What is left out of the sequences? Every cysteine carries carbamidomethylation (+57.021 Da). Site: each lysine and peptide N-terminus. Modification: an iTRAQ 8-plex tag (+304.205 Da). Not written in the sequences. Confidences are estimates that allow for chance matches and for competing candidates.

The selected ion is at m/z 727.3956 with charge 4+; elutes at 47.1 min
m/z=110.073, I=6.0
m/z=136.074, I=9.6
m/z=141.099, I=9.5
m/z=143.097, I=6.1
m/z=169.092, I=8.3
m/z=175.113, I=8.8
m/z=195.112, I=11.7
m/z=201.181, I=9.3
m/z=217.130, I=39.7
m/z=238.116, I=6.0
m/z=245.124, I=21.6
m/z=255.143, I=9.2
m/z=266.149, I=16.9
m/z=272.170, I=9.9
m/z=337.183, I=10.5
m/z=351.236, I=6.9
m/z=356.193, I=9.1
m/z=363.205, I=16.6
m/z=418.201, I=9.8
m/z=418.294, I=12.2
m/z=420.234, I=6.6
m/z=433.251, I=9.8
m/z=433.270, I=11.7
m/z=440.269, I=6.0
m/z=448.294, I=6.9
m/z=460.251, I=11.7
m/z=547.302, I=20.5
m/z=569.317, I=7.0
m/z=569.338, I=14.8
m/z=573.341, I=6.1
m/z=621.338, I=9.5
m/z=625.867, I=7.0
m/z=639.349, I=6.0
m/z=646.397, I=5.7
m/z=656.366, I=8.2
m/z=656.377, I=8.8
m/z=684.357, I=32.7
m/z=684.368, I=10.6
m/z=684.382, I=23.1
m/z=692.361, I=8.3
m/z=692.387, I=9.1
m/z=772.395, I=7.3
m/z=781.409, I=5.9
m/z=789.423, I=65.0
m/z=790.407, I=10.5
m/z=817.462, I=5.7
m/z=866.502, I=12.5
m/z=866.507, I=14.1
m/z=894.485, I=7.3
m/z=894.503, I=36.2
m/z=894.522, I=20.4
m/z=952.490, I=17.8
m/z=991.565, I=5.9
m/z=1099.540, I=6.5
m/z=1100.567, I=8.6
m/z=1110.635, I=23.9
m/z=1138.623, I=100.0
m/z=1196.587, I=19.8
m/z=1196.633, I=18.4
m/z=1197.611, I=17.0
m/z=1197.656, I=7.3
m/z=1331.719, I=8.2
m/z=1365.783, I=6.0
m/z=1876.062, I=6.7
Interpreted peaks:
m/z 272.170: y2 +PR
m/z 621.338: y5 +SVY
m/z 692.361: y6 +A
m/z 789.423: y7 +P
m/z 952.490: y8 +Y
m/z 1099.540: y9 +F
m/z 1196.587: y10 +P
m/z 433.270: b1 +Q
m/z 547.302: b2 +N
m/z 684.368: b3 +H
m/z 781.409: b4 +P
m/z 894.503: b5 +L
m/z 991.565: b6 +P
m/z 1138.623: b7 +F
m/z 255.143: y2-NH3
m/z 418.201: y3-NH3
m/z 772.395: y7-NH3
m/z 656.377: a3
m/z 866.507: a5
m/z 1110.635: a7
m/z 266.149: int. PPA
m/z 460.251: int. PPPPA
m/z 110.073: imm. H
m/z 136.074: imm. Y
Candidate sequences:
1. QNHPLPFPPPPALPFYPASVYPR, 0.99
Modifications: only the fixed ones; Monoisotopic mass: 2905.5586 Da; Explained intensity: 49%; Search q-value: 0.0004; Protein: Constitutive coactivator of PPAR-gamma-like protein 1 (FAM120A, Q6A0A9); Protein positions: 849-871; Taxon: Mus musculus; Measured neutral mass: 2905.553 Da

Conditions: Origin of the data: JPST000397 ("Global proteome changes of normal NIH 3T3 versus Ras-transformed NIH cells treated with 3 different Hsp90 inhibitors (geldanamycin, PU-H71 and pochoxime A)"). Biological source: Mus musculus. An isogenic pair of normal and Ras-transformed NIH-3T3 mouse fibroblasts was used to test how three chemically different Hsp90 inhibitors (geldanamycin, PU-H71, pochoxime A) change the proteome, and whether transformed cells are more sensitive. Cells were treated at IC25 doses or with DMSO for 24 h, and the eight conditions were multiplexed with iTRAQ 8-plex in three biological experiments, each fractionated before LC-MS/MS. Experimental condition: material: cultured fibroblast cells; time: 24 h treatment; medium: DMEM with 10% fetal bovine serum; mixed in run: normal NIH-3T3 and Ras-transformed NIH-3T3 cells treated with vehicle (DMSO), geldanamycin, PU-H71 or pochoxime A. Proteolysis: trypsin. Acquired on TripleTOF 5600.